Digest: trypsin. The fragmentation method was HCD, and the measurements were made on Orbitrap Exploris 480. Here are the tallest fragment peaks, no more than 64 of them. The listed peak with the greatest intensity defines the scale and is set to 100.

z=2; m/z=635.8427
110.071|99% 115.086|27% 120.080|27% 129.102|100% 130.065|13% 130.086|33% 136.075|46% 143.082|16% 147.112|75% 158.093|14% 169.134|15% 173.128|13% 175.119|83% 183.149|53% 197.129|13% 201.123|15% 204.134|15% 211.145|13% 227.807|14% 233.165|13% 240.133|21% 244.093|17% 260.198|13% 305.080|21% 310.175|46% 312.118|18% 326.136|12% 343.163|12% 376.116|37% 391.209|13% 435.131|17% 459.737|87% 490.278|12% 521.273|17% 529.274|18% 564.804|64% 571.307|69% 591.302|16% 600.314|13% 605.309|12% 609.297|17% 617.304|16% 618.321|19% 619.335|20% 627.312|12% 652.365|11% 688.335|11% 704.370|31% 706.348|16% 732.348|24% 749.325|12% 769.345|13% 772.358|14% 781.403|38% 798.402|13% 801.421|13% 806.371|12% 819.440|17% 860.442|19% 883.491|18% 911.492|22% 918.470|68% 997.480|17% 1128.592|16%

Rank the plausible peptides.
AAPIHEQTLYK
Match confidence: 99%
Other contenders: n/a

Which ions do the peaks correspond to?
y1 (147.112) | y2 (310.175) | y5 (652.365) | y6 (781.403) | y6^2 (391.209) | y7 (918.470) | y7^2 (459.737) | y9 (1128.592) | y9^2 (564.804) | y10^2 (600.314) | b2 (143.082) | b3 (240.133) | b5 (490.278) | y1-H2O (129.102) | y1-NH3 (130.086) | a2 (115.086) | internal-PI-CO (183.149) | internal-PI (211.145) | internal-PIHEQT (706.348) | imm(H) (110.071) | imm(Y) (136.075)

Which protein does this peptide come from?
Large ribosomal subunit protein mL37 (Mrpl37, Q921S7), residues 90 to 100.

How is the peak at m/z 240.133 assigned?
m/z: 240.133 | Ion: b3 | Description: the first 3 residues (AAP), charge 1+

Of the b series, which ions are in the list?
b2, b3 and b5.

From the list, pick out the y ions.
y1, y2, y5, y6, y7, y9 and y10.